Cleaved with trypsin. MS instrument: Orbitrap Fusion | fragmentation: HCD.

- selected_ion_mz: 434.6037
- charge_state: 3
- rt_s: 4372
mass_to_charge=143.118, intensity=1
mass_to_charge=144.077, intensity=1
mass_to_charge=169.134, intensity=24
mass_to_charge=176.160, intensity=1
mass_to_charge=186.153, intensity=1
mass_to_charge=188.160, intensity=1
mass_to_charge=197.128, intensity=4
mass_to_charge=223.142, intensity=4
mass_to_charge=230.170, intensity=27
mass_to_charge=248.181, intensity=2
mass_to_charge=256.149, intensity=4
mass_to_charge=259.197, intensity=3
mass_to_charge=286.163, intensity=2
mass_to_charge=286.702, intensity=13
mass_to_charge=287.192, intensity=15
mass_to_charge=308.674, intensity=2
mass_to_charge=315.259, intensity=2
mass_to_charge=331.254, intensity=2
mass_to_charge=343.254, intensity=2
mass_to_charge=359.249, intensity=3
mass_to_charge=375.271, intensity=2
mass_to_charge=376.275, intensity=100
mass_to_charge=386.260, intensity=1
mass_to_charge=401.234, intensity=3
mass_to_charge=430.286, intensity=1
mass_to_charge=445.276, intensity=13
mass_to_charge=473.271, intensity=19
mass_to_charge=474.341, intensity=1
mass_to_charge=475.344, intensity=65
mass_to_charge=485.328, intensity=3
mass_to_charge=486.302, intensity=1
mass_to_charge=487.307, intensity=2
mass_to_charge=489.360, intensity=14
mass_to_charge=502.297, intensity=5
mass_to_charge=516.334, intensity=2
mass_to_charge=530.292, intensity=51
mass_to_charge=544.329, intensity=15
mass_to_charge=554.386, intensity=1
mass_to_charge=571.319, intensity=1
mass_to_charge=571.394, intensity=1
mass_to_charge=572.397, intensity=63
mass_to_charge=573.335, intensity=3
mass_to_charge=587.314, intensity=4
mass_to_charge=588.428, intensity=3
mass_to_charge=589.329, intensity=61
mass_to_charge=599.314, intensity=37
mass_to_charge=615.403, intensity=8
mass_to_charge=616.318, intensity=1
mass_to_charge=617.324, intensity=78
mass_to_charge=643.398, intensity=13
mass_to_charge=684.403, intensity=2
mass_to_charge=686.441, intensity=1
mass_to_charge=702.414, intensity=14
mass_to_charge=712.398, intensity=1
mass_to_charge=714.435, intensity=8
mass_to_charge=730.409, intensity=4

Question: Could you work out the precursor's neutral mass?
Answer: Evaluating 3 × (m/z − 1.00728) gives 1300.789 Da.

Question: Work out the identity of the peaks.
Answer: {"376.275": "y1", "475.344": "y2", "572.397": "y3", "286.702": "y3++", "287.192": "b1", "473.271": "b2", "530.292": "b3", "617.324": "b4", "730.409": "b5", "359.249": "y1-NH3", "554.386": "y3-H2O", "599.314": "b4-H2O", "712.398": "b5-H2O", "259.197": "a1", "445.276": "a2", "502.297": "a3", "589.329": "a4", "702.414": "a5", "169.134": "int PV-CO", "197.128": "int PV", "230.170": "tag ion"}

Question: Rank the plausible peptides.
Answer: [+229.1629]-GWGSIPVK[+229.1629], very high

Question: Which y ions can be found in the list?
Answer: y1, y2 and y3.

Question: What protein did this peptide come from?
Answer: Uncharacterized protein, isoform L (Dmel\CG1674, H9XVM9), residues 879 to 886; the same sequence is also encoded elsewhere (other genes: 2).

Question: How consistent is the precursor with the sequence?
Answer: -1.3 ppm, based on a calculated m/z of 434.6042.